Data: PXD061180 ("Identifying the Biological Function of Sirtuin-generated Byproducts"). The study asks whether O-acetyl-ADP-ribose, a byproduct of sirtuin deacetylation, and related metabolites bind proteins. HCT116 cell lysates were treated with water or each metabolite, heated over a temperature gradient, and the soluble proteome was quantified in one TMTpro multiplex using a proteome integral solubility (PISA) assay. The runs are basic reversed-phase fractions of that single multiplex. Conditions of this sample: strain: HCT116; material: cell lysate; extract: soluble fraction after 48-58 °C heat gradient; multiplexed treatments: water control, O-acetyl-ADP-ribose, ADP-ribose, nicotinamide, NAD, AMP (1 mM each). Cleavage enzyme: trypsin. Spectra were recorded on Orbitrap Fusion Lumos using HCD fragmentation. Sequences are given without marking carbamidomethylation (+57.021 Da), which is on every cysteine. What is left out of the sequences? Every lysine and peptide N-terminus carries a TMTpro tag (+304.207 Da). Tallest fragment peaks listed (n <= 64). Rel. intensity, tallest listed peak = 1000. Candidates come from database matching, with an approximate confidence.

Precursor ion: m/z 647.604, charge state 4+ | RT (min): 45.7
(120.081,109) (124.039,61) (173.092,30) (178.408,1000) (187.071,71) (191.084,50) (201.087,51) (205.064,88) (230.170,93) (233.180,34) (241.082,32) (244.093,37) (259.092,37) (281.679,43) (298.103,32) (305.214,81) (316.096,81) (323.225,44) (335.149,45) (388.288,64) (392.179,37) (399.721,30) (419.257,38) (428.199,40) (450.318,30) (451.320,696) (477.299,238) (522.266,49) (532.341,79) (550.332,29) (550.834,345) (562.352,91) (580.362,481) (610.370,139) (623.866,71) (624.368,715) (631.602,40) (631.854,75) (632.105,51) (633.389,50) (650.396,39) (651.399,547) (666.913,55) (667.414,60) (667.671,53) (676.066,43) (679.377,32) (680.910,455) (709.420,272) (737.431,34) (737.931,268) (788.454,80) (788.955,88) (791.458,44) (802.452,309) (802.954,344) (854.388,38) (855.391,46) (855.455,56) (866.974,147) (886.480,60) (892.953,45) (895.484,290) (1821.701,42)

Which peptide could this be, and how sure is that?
{"KTDFFIGGEEGM(+15.99)AEK": "confident"}

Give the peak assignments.
immonium F 120.081 | internal-AE-CO 173.092 | internal-GE 187.071 | internal-AE 201.087 | internal-GM(+15.99) 205.064 | internal-EE-H2O 241.082 | internal-GGE 244.093 | internal-EE 259.092 | y2-H2O^2+ 281.679 | intact tag 305.214 | y4^2+ 399.721 | y1 451.320 | b3^2+ 477.299 | b4^2+ 550.834 | y2-H2O 562.352 | y2 580.362 | b5^2+ 624.368 | prec-CH4SO^4+ 631.602 | prec-CH4SO^4+ isotope 631.854 | prec-CH4SO^4+ 2nd isotope 632.105 | y3-H2O 633.389 | y3 651.399 | b6^2+ 680.910 | b7^2+ 709.420 | b8^2+ 737.931 | y5-CH4SO 791.458 | b9^2+ 802.452 | b9^2+ isotope 802.954 | y5 855.455 | b10^2+ 866.974 | b11-H2O^2+ 886.480 | b11^2+ 895.484

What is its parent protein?
Nuclear migration protein nudC (NUDC, Q9Y266), residues 39 to 53.

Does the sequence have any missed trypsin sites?
The count is 1, after K1.